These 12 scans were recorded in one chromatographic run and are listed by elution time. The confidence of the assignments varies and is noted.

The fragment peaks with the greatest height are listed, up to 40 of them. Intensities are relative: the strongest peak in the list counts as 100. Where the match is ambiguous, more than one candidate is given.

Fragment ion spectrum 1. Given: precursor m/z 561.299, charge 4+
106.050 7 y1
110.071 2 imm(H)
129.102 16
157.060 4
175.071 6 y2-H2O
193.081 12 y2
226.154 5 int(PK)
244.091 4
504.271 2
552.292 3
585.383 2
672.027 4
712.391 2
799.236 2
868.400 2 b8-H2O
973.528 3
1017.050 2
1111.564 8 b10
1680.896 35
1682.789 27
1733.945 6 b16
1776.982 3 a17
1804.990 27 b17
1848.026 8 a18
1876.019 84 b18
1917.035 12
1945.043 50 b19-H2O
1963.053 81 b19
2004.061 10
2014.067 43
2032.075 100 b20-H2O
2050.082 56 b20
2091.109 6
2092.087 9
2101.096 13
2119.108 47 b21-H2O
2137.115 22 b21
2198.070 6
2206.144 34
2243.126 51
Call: HGFREGTTPKPKRAAVAASSSS
Confidence in the match: good, 90%

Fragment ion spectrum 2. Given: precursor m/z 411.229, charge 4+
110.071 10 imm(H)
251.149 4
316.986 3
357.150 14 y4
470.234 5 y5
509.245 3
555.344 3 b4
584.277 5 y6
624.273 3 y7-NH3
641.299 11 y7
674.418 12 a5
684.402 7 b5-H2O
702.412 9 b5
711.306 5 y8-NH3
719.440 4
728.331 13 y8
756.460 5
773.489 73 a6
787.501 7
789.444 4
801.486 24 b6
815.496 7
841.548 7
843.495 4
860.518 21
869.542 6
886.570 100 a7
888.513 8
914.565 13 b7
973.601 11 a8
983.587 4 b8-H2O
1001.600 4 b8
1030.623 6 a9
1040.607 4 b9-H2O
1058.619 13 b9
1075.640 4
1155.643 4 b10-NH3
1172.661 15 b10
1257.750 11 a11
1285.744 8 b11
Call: RRNKFVLSGNLHGGS
Confidence in the match: firm, 99%

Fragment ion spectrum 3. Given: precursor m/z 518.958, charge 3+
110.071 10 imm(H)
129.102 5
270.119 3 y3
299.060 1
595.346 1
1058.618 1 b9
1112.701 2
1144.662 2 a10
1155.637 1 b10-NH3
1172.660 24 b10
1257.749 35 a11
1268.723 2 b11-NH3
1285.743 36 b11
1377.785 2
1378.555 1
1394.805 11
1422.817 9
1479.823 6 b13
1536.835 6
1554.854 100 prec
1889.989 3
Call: RRNKFVLSGNLHGG
Confidence in the match: good, 90%

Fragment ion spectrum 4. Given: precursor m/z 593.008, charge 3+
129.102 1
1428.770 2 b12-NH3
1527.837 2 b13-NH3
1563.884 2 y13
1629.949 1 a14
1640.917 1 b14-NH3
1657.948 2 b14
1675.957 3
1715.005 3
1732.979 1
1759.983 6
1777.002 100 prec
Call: GRQFGHLTRVRHVIT
Confidence in the match: tentative, 60%
Next best: anything else (tentative, 40%)

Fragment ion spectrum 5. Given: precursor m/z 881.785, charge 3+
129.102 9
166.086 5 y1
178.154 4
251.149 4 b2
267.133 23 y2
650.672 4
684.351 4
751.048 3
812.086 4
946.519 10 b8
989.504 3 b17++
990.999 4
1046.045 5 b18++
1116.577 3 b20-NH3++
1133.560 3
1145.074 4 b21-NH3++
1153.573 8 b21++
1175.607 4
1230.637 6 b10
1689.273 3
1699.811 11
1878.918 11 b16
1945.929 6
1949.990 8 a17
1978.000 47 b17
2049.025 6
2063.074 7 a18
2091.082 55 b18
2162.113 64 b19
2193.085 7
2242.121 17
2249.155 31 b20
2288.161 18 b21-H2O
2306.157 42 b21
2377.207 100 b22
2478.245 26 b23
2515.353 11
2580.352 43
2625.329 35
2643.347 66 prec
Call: IHQKRAPDFHDKYGNAVLASGATF
Confidence in the match: good, 90%

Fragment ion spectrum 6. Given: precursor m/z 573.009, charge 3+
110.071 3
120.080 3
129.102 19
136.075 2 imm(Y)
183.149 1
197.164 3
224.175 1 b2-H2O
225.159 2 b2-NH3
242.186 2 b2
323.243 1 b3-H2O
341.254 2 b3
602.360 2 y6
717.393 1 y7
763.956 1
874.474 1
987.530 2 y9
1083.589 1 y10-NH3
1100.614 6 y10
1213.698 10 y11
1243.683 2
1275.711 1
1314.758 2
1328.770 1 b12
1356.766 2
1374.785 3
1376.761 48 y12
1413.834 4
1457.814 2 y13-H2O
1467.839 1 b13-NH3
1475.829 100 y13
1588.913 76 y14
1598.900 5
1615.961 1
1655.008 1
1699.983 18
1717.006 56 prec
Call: KLVYILNRDAAARLT
Confidence in the match: firm, 99%

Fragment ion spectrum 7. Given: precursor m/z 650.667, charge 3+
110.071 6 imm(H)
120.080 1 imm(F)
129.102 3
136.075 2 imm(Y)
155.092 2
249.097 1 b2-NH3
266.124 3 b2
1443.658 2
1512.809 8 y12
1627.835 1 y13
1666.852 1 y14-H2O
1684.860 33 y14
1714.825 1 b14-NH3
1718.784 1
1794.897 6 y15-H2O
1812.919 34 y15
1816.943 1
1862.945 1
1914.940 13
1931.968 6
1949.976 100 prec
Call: HQGDFSYLRQERLTIS
Confidence in the match: good, 90%

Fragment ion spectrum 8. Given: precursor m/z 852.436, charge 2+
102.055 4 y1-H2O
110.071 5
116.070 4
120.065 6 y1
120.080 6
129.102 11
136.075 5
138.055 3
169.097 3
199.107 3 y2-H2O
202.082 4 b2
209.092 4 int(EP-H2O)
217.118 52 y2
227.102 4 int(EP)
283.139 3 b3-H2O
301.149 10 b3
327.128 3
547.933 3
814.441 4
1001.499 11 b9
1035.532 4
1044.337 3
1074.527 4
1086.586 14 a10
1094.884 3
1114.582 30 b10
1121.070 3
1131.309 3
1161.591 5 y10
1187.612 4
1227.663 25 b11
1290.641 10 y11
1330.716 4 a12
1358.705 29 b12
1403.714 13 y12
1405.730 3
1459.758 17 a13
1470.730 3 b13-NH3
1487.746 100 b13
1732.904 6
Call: NSVIETSRNILMEPT
Confidence in the match: firm, 99%

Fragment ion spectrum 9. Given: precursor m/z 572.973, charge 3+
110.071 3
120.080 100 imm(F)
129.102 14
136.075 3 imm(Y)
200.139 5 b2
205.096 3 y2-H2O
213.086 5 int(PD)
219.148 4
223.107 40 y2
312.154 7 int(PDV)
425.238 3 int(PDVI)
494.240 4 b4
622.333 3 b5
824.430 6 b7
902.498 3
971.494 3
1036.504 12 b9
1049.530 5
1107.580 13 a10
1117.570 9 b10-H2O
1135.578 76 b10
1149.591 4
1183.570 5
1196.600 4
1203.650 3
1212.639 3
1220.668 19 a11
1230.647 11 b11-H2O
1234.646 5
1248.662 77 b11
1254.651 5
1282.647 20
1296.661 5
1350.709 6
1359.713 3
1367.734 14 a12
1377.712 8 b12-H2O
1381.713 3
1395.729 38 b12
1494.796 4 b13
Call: AKMYKTTPDVIFVFG
Confidence in the match: firm, 98%

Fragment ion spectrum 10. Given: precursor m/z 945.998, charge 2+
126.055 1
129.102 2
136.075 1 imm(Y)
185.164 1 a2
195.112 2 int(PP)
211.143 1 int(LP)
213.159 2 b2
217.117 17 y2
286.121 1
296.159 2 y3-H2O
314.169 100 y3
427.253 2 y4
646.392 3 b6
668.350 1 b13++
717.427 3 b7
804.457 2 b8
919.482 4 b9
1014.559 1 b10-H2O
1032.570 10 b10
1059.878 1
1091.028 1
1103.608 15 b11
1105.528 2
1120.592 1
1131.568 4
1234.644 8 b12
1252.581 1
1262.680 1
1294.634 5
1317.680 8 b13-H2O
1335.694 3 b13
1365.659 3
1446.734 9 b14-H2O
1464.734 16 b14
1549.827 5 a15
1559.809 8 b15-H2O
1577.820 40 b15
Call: LVAYKAASDIAMTELPPT
Confidence in the match: firm, 99%

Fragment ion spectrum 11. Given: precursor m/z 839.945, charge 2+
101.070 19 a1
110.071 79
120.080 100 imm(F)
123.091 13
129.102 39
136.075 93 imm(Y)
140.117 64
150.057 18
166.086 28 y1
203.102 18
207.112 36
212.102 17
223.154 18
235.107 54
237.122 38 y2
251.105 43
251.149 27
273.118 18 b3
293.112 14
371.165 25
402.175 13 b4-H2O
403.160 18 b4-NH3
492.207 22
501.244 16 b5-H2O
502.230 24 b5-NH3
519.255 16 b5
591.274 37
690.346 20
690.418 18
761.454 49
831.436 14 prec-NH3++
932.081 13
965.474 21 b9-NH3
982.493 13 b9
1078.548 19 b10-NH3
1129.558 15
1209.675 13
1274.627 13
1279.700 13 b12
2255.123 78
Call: QGSFVYTKALLAYAF
Confidence in the match: good, 90%

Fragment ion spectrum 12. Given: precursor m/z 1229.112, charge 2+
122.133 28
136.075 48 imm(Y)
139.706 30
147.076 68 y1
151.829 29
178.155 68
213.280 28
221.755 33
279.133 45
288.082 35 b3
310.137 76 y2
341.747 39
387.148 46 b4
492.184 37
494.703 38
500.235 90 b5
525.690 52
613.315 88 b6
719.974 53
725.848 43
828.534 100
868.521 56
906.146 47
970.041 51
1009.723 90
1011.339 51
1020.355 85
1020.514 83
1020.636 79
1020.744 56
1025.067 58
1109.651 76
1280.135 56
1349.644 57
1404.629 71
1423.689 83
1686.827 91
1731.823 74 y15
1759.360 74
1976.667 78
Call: GDDVIIIGVFKSESDPAYQLYQ
Confidence in the match: good, 90%

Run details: This sample is of Bos taurus origin. The peptides were analyzed without enzymatic digestion.